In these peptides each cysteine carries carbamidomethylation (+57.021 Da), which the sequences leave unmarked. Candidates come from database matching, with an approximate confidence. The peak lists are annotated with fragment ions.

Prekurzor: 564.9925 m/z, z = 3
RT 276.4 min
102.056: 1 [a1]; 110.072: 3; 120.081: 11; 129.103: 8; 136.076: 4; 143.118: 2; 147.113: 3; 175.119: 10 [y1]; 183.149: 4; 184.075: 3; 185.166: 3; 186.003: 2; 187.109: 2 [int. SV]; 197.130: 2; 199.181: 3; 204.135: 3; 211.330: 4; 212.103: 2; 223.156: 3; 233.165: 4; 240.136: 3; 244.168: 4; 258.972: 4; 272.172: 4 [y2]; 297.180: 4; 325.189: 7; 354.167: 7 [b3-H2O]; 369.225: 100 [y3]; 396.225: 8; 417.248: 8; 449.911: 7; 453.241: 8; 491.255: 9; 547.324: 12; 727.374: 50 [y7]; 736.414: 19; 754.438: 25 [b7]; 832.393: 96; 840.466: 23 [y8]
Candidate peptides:
1. EELVLLGVIGSVDPPR (0.90)
Modified residues: none; Molecular formula: C76H129N19O24; Error: +5.8 ppm; Backbone bonds with an ion: 6 of 15; Protein: P-type sodium-transporting ATPase4 (ATP4, B9QMJ0); Residues: 805-820; Taxon: Toxoplasma gondii; Measured neutral mass: 1691.956 Da; Order taken from the database: E1-G7, G10-D13

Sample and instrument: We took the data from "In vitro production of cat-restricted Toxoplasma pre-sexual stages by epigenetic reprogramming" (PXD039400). The study's record names Homo sapiens and Toxoplasma gondii RH. Recorded for this sample: strain: RH AP2XII-1 mAID / AP2XI-2 mAID; material: infected human foreskin fibroblast cells; genotype: AP2XII-1 and AP2XI-2 conditional double knockdown (auxin-inducible degron); treatment: indole-3-acetic acid (AP2 depletion); time: 48 h; medium: DMEM with 10% fetal bovine serum. The digesting enzyme was trypsin. These spectra were measured on Q Exactive HF.